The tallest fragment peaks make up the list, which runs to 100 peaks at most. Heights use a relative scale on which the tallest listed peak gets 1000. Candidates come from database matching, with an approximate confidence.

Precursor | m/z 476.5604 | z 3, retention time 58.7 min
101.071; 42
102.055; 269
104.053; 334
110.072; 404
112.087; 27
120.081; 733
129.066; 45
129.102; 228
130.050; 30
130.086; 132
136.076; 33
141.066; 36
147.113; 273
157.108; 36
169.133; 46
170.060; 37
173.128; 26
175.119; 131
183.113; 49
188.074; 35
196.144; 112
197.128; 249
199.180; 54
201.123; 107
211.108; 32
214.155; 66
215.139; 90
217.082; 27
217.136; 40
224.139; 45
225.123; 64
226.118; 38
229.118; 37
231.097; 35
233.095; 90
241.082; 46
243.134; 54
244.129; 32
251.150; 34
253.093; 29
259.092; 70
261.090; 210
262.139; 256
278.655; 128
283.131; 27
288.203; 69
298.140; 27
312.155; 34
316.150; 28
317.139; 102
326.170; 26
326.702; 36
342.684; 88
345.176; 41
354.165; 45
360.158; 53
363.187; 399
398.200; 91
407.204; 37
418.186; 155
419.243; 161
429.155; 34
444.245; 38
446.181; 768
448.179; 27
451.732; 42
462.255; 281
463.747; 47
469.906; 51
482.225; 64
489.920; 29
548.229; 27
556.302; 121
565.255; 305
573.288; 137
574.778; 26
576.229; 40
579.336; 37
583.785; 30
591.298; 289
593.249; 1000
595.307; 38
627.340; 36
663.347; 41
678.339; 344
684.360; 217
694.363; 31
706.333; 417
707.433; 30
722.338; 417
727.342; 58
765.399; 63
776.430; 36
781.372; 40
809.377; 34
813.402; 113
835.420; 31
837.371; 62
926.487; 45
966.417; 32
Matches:
* RC(cam)EFIMEVTDK 99%
Modifications: carbamidomethylation on C2; Formula: C60H98N16O20S2; Calculated monoisotopic mass: 1426.6585 Da; Precursor error: +0.6 ppm; Share of listed intensity explained: 67%; Cleavages seen: 9 of 10; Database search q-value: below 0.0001; Order taken from the database: R1-C2
Ions assigned: immonium E 102.055 | immonium M 104.053 | immonium R-17 112.087 | immonium F 120.081 | y(1)-18 129.102 | y(1)-17 130.086 | y(1) 147.113 | internal VT-28 173.128 | internal VT-18 183.113 | internal VT 201.123 | internal EV-18 211.108 | internal TD 217.082 | internal EV 229.118 | internal ME-28 233.095 | y(2)-18 244.129 | internal ME 261.090 | y(2) 262.139 | internal VTD-18 298.140 | internal VTD 316.150 | b(2) 317.139 | y(3)-18 345.176 | internal MEV 360.158 | y(3) 363.187 | a(3) 418.186 | b(3)-17 429.155 | y(4)-18 444.245 | b(3) 446.181 | y(4) 462.255 | a(4) 565.255 | y(5)-18 573.288 | b(4)-17 576.229 | y(5) 591.298 | b(4) 593.249 | a(5) 678.339 | b(5) 706.333 | y(6) 722.338 | a(6) 809.377 | y(7) 835.420 | b(6) 837.371 | b(7) 966.417

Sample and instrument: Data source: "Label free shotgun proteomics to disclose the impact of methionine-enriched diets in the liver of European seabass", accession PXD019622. The sample derives from Dicentrarchus labrax. Proteolytic enzyme: trypsin. Acquired on Q Exactive.